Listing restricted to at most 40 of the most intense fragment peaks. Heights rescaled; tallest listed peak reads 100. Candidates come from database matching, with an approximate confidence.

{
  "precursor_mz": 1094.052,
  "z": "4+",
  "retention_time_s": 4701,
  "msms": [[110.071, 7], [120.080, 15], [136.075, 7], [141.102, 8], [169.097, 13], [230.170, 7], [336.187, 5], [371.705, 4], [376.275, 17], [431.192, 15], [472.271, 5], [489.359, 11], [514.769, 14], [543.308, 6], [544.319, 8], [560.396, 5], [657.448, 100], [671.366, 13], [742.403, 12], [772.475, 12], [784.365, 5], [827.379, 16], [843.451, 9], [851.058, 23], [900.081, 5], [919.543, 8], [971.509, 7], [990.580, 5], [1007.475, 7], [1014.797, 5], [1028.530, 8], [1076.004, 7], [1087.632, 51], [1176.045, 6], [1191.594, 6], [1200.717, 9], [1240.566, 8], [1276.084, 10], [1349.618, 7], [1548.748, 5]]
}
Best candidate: [+229.1629]-GGQAQATQGYLEDEHAGAHAEEAFFNTILPAFDPALK[+229.1629]
How sure: near certain, 99%
Calculated mass: 4372.1806 Da
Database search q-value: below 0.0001
Measured neutral mass: 4372.179 Da
Residues the ladder does not order: G1-Q3, L11-D13, E14-A18, A20-E21, F25-I28
Labelled peaks: 657.448 = y4, 1087.632 = y8, 851.058 = b23+++, 376.275 = y1, 827.379 = b22+++, 120.080 = imm F, 431.192 = int. PAFD, 169.097 = int. PA, 671.366 = b5, 772.475 = y5, 742.403 = b6, 489.359 = y2, 1276.084 = b23++, 1200.717 = y9, 843.451 = b7, 919.543 = y6, 141.102 = int. PA-CO, 544.319 = y8++, 1028.530 = b9, 1240.566 = b22++, 110.071 = imm H, 230.170 = cleaved tag, 136.075 = imm Y, 1007.475 = b18++, 1076.004 = b19++, 971.509 = b8, 1349.618 = b24++, 543.308 = b4, 1176.045 = b21++, 1191.594 = b10, 560.396 = y3, 900.081 = b24+++, 472.271 = b3, 990.580 = y7, 784.365 = b21+++, 1548.748 = b13

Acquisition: The sample derives from Mus musculus. Proteins were cut into peptides with trypsin. Precursors were fragmented using HCD; instrument: Orbitrap Exploris 240.